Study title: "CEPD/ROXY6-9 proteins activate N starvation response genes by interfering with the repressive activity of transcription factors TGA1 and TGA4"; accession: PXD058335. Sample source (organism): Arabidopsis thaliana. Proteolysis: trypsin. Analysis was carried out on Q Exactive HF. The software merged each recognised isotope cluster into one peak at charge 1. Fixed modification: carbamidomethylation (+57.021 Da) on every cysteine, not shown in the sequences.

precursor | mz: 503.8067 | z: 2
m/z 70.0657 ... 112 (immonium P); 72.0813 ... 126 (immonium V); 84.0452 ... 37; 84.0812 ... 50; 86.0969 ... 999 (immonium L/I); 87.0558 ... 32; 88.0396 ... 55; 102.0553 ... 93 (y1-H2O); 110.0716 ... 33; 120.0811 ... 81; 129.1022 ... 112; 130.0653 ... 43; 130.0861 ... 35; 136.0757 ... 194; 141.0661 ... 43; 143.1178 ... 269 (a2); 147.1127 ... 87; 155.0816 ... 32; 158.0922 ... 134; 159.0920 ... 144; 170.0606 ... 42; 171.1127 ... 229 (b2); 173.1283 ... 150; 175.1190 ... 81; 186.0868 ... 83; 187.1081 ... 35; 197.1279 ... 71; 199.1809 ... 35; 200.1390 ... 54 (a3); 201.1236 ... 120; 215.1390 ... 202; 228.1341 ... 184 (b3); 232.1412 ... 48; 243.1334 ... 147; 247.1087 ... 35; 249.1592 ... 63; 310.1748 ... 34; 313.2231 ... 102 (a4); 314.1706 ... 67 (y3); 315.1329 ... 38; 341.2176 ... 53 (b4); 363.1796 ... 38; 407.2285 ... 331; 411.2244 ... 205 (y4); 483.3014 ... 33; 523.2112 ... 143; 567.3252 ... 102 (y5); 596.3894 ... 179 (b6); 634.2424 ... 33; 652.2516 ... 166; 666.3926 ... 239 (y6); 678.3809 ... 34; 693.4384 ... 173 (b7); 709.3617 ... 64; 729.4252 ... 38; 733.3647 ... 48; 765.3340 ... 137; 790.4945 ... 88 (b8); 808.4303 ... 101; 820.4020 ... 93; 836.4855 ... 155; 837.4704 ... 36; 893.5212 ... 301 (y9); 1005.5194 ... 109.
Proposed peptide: LGGLVRPPPT
How sure: almost certain, 99%
PTMs: none | Formula: C46H79N13O12 | Share of listed intensity explained: 48% | Cleavages seen: 8 of 9 | Measured neutral mass: 1005.599 Da | Cleavage: one end was not made by the enzyme